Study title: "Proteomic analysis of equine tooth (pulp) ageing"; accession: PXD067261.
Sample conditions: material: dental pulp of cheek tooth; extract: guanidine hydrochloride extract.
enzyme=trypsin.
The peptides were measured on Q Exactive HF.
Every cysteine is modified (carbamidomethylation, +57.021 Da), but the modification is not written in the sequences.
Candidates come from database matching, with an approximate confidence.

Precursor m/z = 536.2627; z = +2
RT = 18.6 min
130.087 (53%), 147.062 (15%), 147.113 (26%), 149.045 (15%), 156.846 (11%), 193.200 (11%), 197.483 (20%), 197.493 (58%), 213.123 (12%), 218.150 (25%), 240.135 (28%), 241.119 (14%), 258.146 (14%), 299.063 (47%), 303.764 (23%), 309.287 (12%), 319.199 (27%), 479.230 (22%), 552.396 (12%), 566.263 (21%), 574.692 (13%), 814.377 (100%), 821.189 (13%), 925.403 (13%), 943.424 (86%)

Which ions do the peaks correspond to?
- y1-NH3, 130.087
- y1, 147.113
- y2, 218.150
- b2-H2O, 240.135
- b2-NH3, 241.119
- b2, 258.146
- y3, 319.199
- y4, 479.230
- y5, 566.263
- y7, 814.377
- b8, 925.403
- y8, 943.424

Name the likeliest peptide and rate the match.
{"KETFSCTAK": "99%"}

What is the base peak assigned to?
m/z 814.377 is identified as y7, representing the last 7 residues (TFSCTAK), charge 1+.

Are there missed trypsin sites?
The missed-cleavage count is 1, with no cut after K1.

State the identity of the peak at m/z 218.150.
m/z 218.150 corresponds to y2, i.e. the last 2 residues (AK), charge 1+.

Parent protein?
Ig-like domain-containing protein (A0A9L0SDG9), residues 230 to 238 (shared; other genes: 8).